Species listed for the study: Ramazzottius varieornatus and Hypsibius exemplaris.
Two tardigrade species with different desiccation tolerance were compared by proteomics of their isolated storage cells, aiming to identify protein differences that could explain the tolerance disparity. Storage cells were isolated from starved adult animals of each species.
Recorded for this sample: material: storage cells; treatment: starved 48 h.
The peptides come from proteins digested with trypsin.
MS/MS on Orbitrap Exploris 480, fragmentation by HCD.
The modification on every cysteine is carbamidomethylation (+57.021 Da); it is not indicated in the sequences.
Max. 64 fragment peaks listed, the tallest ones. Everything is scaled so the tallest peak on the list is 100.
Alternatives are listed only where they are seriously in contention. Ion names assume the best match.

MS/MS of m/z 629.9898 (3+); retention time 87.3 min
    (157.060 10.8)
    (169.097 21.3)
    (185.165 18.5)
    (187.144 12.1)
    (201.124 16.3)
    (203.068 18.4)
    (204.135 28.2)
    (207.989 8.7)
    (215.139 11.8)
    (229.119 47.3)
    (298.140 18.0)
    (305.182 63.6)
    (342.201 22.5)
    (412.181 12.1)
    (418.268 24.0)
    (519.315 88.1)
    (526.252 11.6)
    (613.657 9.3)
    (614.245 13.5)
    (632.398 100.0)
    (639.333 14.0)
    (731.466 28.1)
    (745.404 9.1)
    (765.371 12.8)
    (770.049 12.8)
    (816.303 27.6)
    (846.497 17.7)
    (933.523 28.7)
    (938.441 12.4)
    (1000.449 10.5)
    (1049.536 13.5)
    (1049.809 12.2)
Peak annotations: y2 204.135, y3 305.182, y4 418.268, y5 519.315, y6 632.398, y7 731.466, y8 846.497, y9 933.523, b2 229.119, b3 342.201, b6 639.333, y15-NH3++ 765.371, a2 201.124, int. PA 169.097, int. IT-CO 187.144, int. SD 203.068, int. IT 215.139, int. PAE 298.140, int. PAEN 412.181, int. PAENSD 614.245
Best hit: IDLPAENSDSDVITITGK (confidence 0.99)
Mods: none; Molecular formula: C80H134N20O32; Intensity explained: 79%; Bonds covered: 11 of 17; Protein match: K Homology domain-containing protein (RvY_11033-1, A0A1D1VJ67); Organism: Ramazzottius varieornatus; Observed mass: 1886.948 Da